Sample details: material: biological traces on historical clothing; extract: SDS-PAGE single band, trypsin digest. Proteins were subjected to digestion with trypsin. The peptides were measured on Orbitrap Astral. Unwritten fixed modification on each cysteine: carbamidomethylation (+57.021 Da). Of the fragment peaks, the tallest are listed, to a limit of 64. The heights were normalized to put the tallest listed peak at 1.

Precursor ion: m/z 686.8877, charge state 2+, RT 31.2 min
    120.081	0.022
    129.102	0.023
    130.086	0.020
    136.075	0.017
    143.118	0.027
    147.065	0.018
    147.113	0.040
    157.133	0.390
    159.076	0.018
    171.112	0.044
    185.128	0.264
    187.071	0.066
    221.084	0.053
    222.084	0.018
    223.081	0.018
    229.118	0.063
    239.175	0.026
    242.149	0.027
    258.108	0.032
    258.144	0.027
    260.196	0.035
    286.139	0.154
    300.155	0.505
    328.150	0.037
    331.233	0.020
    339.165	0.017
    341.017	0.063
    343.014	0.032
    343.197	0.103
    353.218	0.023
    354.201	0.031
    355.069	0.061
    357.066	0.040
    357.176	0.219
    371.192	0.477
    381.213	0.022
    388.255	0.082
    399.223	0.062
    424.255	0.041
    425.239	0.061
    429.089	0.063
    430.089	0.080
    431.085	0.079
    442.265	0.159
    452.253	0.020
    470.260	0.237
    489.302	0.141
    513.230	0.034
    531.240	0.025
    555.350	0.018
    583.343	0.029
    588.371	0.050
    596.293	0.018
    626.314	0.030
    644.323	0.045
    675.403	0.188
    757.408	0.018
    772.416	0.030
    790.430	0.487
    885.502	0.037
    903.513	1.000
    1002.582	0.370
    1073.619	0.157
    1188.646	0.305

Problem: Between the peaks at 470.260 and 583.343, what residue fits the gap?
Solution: The two peaks differ by 113.083; this matches leucine or isoleucine (L/I), residue mass 113.084.

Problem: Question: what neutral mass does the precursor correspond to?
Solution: In daltons, 1371.761, from (m/z − 1.00728) × 2.

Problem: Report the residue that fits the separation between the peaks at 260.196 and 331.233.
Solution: Difference 71.037, in line with alanine (A) (residue mass 71.037).

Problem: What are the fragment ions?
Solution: 147.11 y1 +K; 260.20 y2 +L; 331.23 y3 +A; 388.26 y4 +G; 489.30 y5 +T; 588.37 y6 +V; 675.40 y7 +S; 790.43 y8 +D; 903.51 y9 +I; 1002.58 y10 +V; 1073.62 y11 +A; 1188.65 y12 +D; 185.13 b2 +AL; 300.16 b3 +D; 371.19 b4 +A; 470.26 b5 +V; 583.34 b6 +I; 129.10 y1-H2O; 130.09 y1-NH3; 772.42 y8-H2O; 885.50 y9-H2O; 157.13 a2; 343.20 a4; 442.27 a5; 555.35 a6; 143.12 internal-AV-CO; 159.08 internal-TG; 171.11 internal-AV; 187.07 internal-DA; 229.12 internal-LD; 242.15 internal-GAL; 258.14 internal-VTG; 286.14 internal-DAV; 399.22 internal-LDAV

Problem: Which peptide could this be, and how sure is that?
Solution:
#1 ALDAVIDSVTGALK 0.99